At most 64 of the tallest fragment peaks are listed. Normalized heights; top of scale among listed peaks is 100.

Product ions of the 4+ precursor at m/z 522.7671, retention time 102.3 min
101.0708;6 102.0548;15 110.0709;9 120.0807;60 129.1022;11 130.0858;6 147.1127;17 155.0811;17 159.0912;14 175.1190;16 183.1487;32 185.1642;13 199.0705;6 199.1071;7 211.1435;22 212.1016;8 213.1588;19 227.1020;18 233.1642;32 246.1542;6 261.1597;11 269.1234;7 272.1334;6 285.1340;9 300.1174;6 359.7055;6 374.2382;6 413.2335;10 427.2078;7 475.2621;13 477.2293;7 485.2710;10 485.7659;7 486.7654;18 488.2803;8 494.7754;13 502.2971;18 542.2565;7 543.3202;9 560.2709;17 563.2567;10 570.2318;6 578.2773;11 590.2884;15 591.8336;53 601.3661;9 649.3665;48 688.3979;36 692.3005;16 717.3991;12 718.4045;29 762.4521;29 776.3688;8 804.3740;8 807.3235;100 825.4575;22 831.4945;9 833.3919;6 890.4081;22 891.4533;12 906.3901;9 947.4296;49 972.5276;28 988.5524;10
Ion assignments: 102.0548 -> immonium E, 110.0709 -> immonium H, 120.0807 -> immonium F, 175.1190 -> y_1, 246.1542 -> y_2, 272.1334 -> b_2, 413.2335 -> y_7 2+, 486.7654 -> y_8 2+, 488.2803 -> y_4, 563.2567 -> b_5, 591.8336 -> y_10 2+, 601.3661 -> y_5, 688.3979 -> y_6, 692.3005 -> b_6, 807.3235 -> b_7, 825.4575 -> y_7, 906.3901 -> b_8, 972.5276 -> y_8
Putative IDs:
- DRFGSEDVPIFHSLEIAR (confidence 99%)
Elemental formula: C93H142N26O29; Intensity explained: 40%; Bond coverage: 12 of 17; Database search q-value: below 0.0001; Measured neutral mass: 2087.039 Da
Further peaks fit a co-eluting peptide: FIDTTPELFQQVK (3+), giving 147.1127 -> y_1, 261.1597 -> b_2, 374.2382 -> y_3, 502.2971 -> y_4, 578.2773 -> b_5, 649.3665 -> y_5, 762.4521 -> y_6, 804.3740 -> b_7

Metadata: Enzyme used for proteolysis: trypsin. The mass spectrometer used was Orbitrap Exploris 480, with HCD as the fragmentation method.